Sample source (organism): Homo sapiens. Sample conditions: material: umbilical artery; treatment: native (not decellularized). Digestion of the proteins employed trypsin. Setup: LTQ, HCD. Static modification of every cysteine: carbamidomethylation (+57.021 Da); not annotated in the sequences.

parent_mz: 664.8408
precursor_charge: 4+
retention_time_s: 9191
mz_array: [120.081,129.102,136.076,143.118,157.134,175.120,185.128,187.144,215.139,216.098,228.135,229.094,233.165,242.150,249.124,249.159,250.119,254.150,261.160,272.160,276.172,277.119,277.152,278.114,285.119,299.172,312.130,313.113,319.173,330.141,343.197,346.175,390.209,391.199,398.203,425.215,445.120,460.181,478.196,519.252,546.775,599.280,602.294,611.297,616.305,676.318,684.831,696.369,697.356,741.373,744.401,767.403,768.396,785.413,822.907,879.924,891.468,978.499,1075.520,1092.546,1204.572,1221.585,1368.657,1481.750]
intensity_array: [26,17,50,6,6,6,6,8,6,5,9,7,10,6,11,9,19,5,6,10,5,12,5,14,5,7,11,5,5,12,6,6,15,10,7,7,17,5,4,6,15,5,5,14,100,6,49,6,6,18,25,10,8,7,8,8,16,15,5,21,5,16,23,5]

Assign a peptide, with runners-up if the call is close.
  GGNTLTGLALNYIFENSFKPEAGSR - near certain

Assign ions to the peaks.
m/z 120.081: F immonium
m/z 136.076: Y immonium
m/z 157.134: internal LA-CO
m/z 175.120: y1
m/z 185.128: internal LA
m/z 187.144: internal TL-CO
m/z 215.139: internal TL
m/z 216.098: internal NT
m/z 228.135: internal LN
m/z 229.094: b3
m/z 233.165: internal IF-CO
m/z 242.150: internal GLA
m/z 249.124: internal FE-CO
m/z 249.159: internal YI-CO
m/z 250.119: internal NY-CO
m/z 254.150: internal LTG-H2O
m/z 261.160: internal IF
m/z 272.160: internal LTG
m/z 276.172: internal FK
m/z 277.119: internal FE
m/z 277.152: internal YI
m/z 278.114: internal NY
m/z 299.172: internal ALN
m/z 312.130: b4-H2O
m/z 313.113: b4-NH3
m/z 319.173: y3
m/z 330.141: b4
m/z 343.197: internal TGLA
m/z 390.209: y4
m/z 391.199: internal LNY
m/z 425.215: b5-H2O
m/z 478.196: internal FENS
m/z 519.252: y5
m/z 546.775: y10^2+
m/z 599.280: y6-NH3
m/z 602.294: y11-H2O^2+
m/z 611.297: y11^2+
m/z 616.305: y6
m/z 676.318: y12-NH3^2+
m/z 684.831: y12^2+
m/z 696.369: b8-H2O
m/z 697.356: b8-NH3
m/z 741.373: y13^2+
m/z 744.401: y7
m/z 767.403: b9-H2O
m/z 768.396: b9-NH3
m/z 785.413: b9
m/z 822.907: y14^2+
m/z 879.924: y15^2+
m/z 891.468: y8
m/z 978.499: y9
m/z 1075.520: y10-NH3
m/z 1092.546: y10
m/z 1221.585: y11
m/z 1368.657: y12
m/z 1481.750: y13

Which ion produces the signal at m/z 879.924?
That's y15^2+ at m/z 879.924, in other words the last 15 residues (NYIFENSFKPEAGSR), charge 2+.